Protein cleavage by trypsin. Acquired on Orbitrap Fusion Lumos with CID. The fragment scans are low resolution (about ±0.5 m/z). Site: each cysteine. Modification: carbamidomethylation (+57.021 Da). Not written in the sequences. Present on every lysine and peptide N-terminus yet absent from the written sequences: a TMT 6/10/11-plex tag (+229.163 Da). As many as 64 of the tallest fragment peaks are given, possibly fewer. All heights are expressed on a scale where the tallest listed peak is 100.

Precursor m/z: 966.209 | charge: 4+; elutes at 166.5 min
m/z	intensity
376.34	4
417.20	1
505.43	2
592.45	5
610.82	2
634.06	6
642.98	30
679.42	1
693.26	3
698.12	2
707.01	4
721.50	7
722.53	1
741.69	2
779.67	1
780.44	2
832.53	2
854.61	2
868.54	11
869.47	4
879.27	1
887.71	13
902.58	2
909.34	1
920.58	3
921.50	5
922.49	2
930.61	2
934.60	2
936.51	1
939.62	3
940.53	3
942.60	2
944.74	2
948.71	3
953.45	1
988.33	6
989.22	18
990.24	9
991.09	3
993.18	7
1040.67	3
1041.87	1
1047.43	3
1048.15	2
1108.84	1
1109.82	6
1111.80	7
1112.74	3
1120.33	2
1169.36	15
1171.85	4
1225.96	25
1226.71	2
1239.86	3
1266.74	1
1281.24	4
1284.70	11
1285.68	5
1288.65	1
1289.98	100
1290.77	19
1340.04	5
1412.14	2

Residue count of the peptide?
Peptide length = 28 residues.

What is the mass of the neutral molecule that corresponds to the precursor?
Applying (m/z − 1.00728) × 4 yields 3860.807 Da.

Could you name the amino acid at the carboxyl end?
The residue is lysine (K).

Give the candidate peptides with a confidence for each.
1) YITEPEM(+15.99)VFEEHEVNEDIQPM(+15.99)TAFESEK, 99%

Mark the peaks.
y(1) 376.34 | y(2) 505.43 | y(3) 592.45 | y(9)++ 642.98 | y(10)++ 707.01 | y(4) 721.50 | y(4) isotope 722.53 | y(5) 868.54 | y(5) isotope 869.47 | y(6)-H2O 921.50 | y(6)-H2O isotope 922.49 | y(6) 939.62 | y(14)++ 942.60 | y(7) 1040.67 | b(16)++ 1111.80 | b(17)++ 1169.36 | b(18)++ 1225.96 | y(9) 1284.70 | y(9) isotope 1285.68 | b(19)++ 1289.98

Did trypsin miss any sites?
Missed cleavages: none.